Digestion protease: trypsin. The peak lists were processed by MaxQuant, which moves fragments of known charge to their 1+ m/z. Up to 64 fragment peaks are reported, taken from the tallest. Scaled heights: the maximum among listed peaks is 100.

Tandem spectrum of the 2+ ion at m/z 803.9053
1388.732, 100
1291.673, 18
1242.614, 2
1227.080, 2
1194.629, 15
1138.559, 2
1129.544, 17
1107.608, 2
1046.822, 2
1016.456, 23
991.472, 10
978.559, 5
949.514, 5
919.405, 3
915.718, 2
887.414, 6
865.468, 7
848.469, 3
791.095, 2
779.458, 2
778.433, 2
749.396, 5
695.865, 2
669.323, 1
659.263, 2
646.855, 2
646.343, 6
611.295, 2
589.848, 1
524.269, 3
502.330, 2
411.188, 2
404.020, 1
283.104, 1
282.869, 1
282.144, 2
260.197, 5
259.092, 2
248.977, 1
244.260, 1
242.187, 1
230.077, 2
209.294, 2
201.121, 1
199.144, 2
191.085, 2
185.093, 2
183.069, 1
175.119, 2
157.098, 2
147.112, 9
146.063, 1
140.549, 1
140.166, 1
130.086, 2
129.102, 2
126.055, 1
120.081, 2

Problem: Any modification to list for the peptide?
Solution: Modifications to report: none.

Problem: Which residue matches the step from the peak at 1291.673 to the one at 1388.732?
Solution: They sit 97.059 apart, and that matches proline (P) (residue mass 97.053).

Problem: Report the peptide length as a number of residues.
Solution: Its length is 14 residues.

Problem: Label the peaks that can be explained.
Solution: 147.112 = y(1) | 260.197 = y(2) | 502.330 = y(4) | 778.433 = y(6) | 865.468 = y(7) | 978.559 = y(8) | 1107.608 = y(9) | 1194.629 = y(10) | 1291.673 = y(11) | 646.343 = y(11)²⁺ | 1388.732 = y(12) | 129.102 = y(1)-H2O | 130.086 = y(1)-NH3 | 242.187 = y(2)-H2O | 191.085 = a(2) | 157.098 = int. SP-CO | 185.093 = int. SP | 259.092 = int. EE | 282.144 = int. SPP | 411.188 = int. PPSE | 524.269 = int. PPSEL | 120.081 = imm F

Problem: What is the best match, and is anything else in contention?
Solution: MSPPSELSFEEILK
Estimated confidence: 99%

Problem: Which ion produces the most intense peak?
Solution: Ion: y(12). m/z: 1388.732. Corresponds to the last 12 residues (PPSELSFEEILK), charge 1+.